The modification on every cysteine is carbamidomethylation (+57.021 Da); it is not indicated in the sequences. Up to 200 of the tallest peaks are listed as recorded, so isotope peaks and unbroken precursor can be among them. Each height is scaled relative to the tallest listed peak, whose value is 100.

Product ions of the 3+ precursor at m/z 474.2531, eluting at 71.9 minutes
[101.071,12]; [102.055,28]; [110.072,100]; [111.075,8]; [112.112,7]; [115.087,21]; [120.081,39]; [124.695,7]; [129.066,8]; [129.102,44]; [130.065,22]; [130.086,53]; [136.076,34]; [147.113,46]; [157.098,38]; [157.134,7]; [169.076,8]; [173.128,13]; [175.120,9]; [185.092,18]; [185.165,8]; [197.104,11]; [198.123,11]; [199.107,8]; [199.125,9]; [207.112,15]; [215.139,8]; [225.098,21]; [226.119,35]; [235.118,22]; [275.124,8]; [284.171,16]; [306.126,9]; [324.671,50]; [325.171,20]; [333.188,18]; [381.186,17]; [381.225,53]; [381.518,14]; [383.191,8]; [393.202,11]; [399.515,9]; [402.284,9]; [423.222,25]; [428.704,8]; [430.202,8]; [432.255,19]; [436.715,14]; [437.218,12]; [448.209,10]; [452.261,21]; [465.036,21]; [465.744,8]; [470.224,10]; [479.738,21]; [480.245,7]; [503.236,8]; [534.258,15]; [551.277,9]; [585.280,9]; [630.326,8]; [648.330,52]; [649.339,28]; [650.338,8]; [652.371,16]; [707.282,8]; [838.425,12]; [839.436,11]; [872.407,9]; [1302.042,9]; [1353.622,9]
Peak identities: 102.055: Imm-E | 110.072: Imm-H | 111.075: Imm-H+i | 129.102: y1-H2O | 130.086: y1-NH3 | 147.113: y1 | 157.098: a2 | 185.092: b2 | 284.171: y2 | 381.225: y3 | 383.191: int. PSPT | 452.261: y4 | 470.224: b5 | 652.371: y6
Call: SPSPTLGESLAPHK
Match probability: 0.99
Modified residues: none
Calculated monoisotopic mass: 1419.7358 Da
Mass error: +1.2 ppm
Backbone bonds with an ion: 7 of 13
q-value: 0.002
Precursor neutral mass: 1419.737 Da

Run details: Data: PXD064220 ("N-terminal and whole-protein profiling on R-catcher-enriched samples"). Source species: Homo sapiens. The sample: material: cell line lysate, R-catcher-enriched proteins; treatment: R-catcher pull-down (N-terminal arginylation binder); extract: whole-protein tryptic digest, high-pH RPLC fractionated; fraction: high-pH fraction 10. enzyme=trypsin. Data were collected with HCD fragmentation on Q Exactive.